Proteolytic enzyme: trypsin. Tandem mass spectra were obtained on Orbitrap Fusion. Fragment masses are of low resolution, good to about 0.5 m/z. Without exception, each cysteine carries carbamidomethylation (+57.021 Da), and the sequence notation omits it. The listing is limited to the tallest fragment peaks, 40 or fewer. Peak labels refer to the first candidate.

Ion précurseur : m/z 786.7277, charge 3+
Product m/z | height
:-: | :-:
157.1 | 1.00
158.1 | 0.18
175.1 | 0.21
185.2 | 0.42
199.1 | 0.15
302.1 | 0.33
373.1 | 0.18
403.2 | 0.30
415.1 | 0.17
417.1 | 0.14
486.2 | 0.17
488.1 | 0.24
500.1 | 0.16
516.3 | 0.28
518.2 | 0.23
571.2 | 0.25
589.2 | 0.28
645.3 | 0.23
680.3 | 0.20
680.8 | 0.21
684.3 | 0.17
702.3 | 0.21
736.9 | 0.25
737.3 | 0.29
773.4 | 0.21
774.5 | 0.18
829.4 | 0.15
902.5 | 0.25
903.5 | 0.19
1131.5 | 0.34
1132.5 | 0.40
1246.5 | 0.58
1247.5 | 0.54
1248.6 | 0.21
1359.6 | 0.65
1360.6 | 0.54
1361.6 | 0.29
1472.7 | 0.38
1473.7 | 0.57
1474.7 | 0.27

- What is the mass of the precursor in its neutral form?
  Computed: 2357.161 Da. Method: (m/z − 1.00728) × 3.

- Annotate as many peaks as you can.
  175.1 y1 +R | 403.2 y3 +LD | 516.3 y4 +L | 645.3 y5 +E | 773.4 y6 +K | 902.5 y7 +E | 1131.5 y9 +ND | 1246.5 y10 +D | 1359.6 y11 +L | 680.8 y11++ | 1472.7 y12 +I | 737.3 y12++ | 829.4 y14++ +AI | 185.2 b2 +AI | 702.3 b7 | 500.1 b10++ +AII | 684.3 b7-H2O | 373.1 a4 | 157.1 y1-H2O or a2 | 903.5 y7 isotope | 1247.5 y10 isotope | 1360.6 y11 isotope

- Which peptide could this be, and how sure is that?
  AITDADDAIILDNDEKELLDR (confident)

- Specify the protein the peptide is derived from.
  Sulphate transporter (Tery_1057, Q116Z6), residues 419 to 439.

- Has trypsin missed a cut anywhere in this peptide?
  The sequence shows 1: after K16.